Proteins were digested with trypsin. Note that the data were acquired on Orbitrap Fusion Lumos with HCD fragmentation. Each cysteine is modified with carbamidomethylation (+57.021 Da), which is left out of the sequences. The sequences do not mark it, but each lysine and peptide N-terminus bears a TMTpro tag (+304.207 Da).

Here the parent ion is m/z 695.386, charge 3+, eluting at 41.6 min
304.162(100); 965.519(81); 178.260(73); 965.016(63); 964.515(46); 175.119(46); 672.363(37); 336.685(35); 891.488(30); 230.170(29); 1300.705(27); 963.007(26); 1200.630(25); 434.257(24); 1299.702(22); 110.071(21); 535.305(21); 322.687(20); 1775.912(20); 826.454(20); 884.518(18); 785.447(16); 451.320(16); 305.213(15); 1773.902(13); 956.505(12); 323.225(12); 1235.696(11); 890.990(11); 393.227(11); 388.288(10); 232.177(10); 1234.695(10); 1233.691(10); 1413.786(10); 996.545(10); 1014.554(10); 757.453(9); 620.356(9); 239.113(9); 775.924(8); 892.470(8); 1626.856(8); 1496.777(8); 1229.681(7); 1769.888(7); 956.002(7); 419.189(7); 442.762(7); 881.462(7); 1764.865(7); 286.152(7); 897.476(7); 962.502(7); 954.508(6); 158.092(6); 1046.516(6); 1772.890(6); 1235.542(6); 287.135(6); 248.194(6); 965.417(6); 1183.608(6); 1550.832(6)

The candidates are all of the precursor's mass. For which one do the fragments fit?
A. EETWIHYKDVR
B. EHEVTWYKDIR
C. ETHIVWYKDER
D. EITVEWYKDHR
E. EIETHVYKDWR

Candidate C, ETHIVWYKDER. Matched b and y ions by option: 2 for A, 2 for B, 15 for C, 2 for D and 2 for E.

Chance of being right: 99%
Fragment ions:
110.071	imm H
158.092	y1-NH3
175.119	y1
286.152	y2-H2O
287.135	y2-NH3
304.162	y2
305.213	whole tag
336.685	b3 2+
393.227	b4 2+
419.189	y3
434.257	b1
442.762	b5 2+
535.305	b2
672.363	b3
757.453	a4
785.447	b4
884.518	b5
890.990	b9 2+
897.476	int. WYKD
996.545	y5-H2O
1014.554	y5
1183.608	y6-NH3
1200.630	y6
1299.702	y7
1300.705	y7 13C